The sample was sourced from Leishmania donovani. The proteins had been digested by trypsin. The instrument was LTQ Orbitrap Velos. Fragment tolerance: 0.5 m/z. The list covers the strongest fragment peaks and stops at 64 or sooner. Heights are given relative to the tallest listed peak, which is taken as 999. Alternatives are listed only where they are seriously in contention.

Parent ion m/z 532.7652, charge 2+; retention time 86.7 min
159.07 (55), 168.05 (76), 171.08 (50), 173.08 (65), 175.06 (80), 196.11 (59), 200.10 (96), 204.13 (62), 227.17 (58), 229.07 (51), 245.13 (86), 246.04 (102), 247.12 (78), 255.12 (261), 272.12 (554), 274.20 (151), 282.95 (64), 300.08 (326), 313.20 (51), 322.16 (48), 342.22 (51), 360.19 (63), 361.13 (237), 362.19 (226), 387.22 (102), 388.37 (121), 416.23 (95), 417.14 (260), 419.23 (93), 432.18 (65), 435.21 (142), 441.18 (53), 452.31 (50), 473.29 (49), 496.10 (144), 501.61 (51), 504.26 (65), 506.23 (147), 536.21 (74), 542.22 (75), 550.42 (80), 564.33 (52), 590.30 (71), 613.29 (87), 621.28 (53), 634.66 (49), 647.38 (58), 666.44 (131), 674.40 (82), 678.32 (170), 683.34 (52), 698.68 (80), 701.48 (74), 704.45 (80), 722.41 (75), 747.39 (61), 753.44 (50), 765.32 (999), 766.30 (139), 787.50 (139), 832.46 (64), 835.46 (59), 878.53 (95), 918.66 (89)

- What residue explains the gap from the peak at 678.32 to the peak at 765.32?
  It works out to 87.00, which fits serine (S) (residue mass 87.03).

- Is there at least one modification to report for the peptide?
  Modifications to report: none.

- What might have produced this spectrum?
  - WLSGDAYPR: 0.99

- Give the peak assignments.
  {"y(1)": 175.06, "y(2)-NH3": 255.12, "y(2) or a(2)": 272.12, "b(2)": 300.08, "b(3)": 387.22, "a(4)": 416.23, "y(3)-H2O": 417.14, "y(3)": 435.21, "y(4)": 506.23, "y(5)": 621.28, "y(6)": 678.32, "y(7)-H2O": 747.39, "y(7)": 765.32, "y(7) isotope": 766.30, "y(8)": 878.53}

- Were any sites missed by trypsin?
  No missed cleavages.

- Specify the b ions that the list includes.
  b2 and b3.